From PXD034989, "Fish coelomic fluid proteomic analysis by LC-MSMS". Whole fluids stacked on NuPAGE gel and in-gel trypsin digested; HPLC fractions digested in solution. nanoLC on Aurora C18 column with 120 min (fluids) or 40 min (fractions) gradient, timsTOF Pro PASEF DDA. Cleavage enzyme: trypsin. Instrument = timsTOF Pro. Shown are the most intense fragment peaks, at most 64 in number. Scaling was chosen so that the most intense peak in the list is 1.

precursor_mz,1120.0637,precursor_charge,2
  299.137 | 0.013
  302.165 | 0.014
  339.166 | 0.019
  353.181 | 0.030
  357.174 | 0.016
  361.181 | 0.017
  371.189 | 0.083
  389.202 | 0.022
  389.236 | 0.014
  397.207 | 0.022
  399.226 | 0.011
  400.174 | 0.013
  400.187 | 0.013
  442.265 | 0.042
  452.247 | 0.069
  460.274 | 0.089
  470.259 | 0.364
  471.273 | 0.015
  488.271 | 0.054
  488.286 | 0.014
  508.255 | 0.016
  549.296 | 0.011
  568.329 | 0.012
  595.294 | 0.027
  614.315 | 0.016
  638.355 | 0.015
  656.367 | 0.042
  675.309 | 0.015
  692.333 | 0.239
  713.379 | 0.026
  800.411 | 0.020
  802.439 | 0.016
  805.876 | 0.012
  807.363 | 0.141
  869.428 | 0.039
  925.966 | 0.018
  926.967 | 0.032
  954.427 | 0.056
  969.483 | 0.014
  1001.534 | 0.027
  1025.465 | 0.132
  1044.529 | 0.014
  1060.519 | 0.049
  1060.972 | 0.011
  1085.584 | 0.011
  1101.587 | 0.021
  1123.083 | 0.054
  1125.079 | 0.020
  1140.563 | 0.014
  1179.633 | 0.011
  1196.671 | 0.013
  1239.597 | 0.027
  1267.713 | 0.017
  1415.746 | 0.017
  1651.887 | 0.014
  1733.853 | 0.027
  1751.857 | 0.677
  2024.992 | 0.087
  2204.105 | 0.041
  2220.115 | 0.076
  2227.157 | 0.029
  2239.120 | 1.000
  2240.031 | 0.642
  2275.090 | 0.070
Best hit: TISSVPAGSSLTLAFDPSFEGR, high
Molecular formula: C99H155N25O34 | Mass error: -1.8 ppm | Matched intensity: 69% | Bonds covered: 15 of 21 | Neutral mass: 2238.113 Da | Stretches of unproven order: T1-I2, P6-A7, S10-L11, P17-S18, E20-R22
Assigned peaks:
  361.181 y3
  508.255 y4
  692.333 y6
  807.363 y7
  954.427 y8
  1025.465 y9
  1239.597 y11
  1751.857 y17
  925.966 y18²⁺
  969.483 y19²⁺
  2024.992 y20
  302.165 b3
  389.202 b4
  488.271 b5
  656.367 b7
  713.379 b8
  800.411 b9
  1101.587 b12
  675.309 y6-NH3
  1733.853 y17-H2O
  1060.519 y21-H2O²⁺
  371.189 b4-H2O
  470.259 b5-H2O
  638.355 b7-H2O
  869.428 b10-H2O
  460.274 a5
  2239.120 parent